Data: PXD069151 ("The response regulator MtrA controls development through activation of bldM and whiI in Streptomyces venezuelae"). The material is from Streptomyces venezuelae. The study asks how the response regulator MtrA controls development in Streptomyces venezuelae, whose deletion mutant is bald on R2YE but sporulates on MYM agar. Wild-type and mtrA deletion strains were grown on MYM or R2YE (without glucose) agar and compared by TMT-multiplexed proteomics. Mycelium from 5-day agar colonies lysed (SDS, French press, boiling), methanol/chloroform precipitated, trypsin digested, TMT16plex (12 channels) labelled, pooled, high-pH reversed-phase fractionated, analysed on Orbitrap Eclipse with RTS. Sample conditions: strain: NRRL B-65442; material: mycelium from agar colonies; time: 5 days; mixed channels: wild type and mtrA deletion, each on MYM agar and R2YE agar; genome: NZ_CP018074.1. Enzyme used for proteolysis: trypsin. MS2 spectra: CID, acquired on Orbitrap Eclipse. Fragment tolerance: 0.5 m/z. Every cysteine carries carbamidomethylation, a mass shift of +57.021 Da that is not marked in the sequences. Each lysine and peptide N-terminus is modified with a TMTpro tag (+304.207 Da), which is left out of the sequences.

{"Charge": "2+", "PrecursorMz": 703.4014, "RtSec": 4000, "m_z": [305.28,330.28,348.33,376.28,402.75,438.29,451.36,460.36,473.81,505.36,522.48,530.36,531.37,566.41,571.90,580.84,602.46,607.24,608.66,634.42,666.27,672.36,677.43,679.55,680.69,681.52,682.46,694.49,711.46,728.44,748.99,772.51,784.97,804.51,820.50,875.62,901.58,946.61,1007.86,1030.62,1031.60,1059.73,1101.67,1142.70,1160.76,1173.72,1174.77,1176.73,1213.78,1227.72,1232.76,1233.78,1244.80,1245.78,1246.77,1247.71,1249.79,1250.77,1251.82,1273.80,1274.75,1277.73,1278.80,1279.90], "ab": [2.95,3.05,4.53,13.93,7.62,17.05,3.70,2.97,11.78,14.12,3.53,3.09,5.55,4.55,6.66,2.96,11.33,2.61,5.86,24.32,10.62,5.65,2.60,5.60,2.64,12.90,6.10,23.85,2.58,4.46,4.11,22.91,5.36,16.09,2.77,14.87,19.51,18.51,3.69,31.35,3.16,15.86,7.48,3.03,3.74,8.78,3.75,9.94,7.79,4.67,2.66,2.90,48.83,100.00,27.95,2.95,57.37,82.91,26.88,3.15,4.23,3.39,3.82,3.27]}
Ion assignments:
mz,ion
460.36,y4
531.37,y5 +A
602.46,y6 +A
772.51,y8 +AV
901.58,y9 +E
451.36,y9^2
1030.62,y10 +E
376.28,b1 +A
505.36,b2 +E
634.42,b3 +E
804.51,b5 +AV
875.62,b6 +A
946.61,b7 +A
1059.73,b8 +L
1160.76,b9 +T
330.28,y3-NH3
1142.70,b9-H2O
1213.78,b10-H2O
348.33,a1
677.43,a4
694.49,precursor-H2O^2
1031.60,y10 13C
Putative peptide: AEEAVAALTAR
Probability correct: 99%
Monoisotopic mass: 1404.7897 Da
Matched intensity: 33%
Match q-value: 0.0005
Protein: 3-hydroxyacyl-CoA dehydrogenase (DEJ46_20090, A0A5P2ASP3)
Organism: Streptomyces venezuelae
Precursor neutral mass: 1404.788 Da
Residues the ladder does not order: A4-V5, A10-R11